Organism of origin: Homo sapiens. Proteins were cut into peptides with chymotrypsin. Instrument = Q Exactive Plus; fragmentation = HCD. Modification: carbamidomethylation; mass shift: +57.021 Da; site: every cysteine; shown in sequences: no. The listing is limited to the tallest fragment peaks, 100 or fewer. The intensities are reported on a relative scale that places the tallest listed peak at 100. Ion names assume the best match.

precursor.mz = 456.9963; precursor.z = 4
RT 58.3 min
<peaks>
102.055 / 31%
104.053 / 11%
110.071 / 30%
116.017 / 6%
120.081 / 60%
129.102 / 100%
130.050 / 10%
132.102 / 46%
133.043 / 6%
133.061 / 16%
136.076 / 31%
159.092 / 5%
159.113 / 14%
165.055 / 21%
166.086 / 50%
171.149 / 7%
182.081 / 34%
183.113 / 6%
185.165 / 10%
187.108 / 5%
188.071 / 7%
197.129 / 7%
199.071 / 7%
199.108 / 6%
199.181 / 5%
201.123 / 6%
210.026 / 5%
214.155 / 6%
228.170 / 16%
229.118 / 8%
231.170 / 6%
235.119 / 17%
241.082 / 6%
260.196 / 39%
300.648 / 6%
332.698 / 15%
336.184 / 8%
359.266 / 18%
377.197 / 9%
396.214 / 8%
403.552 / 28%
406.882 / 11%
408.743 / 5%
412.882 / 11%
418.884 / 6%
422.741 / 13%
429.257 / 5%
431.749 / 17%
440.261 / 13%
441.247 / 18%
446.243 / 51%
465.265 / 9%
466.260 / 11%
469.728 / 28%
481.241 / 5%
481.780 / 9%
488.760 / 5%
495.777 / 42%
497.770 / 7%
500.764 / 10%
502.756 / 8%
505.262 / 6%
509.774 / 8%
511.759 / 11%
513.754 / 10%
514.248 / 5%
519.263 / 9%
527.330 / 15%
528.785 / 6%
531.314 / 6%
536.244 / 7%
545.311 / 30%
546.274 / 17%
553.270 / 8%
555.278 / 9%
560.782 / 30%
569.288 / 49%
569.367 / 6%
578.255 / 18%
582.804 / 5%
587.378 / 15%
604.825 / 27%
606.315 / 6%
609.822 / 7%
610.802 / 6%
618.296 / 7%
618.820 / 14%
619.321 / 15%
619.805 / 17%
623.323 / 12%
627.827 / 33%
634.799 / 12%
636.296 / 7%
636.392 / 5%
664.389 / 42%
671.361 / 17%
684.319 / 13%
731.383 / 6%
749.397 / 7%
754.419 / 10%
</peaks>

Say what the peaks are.
132.102 = y1 +L, 260.196 = y2 +K, 359.266 = y3 +V, 587.378 = y5 +EV, 527.330 = b5, 664.389 = b6 +H, 332.698 = b6++, 431.749 = b8++ +PT, 511.759 = b9++ +C, 555.278 = b10++ +S, 619.805 = b11++ +E, 684.319 = b12++ +E, 569.367 = y5-H2O, 422.741 = b8-H2O++, 502.756 = b9-H2O++, 546.274 = b10-H2O++, 636.392 = a6, 102.055 = imm(E), 110.071 = imm(H), 133.043 = imm(C(cam))

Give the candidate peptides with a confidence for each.
RTVGIHPTCSEEVVKL
Match confidence: confident
Other candidates: n/a

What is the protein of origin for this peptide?
Thioredoxin reductase 2, mitochondrial (TXNRD2, Q9NNW7), residues 492 to 507.

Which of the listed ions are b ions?
b5, b6, b8, b9, b10, b11 and b12.

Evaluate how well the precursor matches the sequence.
By calculation the m/z is 456.9964, which means an error of -0.1 ppm.

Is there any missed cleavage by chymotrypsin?
No, none.